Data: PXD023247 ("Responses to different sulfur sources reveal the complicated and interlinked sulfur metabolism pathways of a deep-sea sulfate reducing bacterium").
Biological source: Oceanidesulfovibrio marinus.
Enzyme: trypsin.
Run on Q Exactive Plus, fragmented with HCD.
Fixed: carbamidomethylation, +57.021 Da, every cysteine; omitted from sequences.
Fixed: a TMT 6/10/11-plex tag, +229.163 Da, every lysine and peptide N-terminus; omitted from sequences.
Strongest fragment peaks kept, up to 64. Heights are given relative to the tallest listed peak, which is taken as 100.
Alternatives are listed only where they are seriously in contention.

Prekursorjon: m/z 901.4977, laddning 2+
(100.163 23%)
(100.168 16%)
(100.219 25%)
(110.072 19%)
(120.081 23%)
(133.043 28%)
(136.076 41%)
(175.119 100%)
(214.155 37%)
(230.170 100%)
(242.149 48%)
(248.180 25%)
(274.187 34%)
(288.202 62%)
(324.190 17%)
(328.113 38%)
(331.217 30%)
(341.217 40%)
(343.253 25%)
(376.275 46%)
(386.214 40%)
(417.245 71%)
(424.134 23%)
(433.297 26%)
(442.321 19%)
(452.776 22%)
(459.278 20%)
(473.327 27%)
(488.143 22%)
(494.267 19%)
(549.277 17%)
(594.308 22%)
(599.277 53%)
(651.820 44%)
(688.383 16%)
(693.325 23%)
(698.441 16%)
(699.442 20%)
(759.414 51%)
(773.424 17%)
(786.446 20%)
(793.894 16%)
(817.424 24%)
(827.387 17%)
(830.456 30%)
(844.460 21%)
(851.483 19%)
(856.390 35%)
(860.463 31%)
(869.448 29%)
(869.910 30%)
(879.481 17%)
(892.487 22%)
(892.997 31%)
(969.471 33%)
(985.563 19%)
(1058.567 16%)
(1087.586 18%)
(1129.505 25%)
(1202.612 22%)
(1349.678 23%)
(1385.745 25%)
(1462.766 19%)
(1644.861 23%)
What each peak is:
y1 +R 175.119
y2 +L 288.202
y3 +E 417.245
y9 985.563
b1 +T 331.217
b3 +GA 459.278
b5 +TQ 688.383
b6 +E 817.424
b9 +VAA 1058.567
b12 +LVD 1385.745
parent-H2O++ 892.487
int VAA 242.149
cleaved tag 230.170
Sequence: TGATQEVAALVDELR
Match probability: 99%
Chemical formula: C74[13C]4H133N20[15N]O27
Calculated mass: 1800.9784 Da
Backbone bonds with an ion: 8 of 14
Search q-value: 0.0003
Measured neutral mass: 1800.981 Da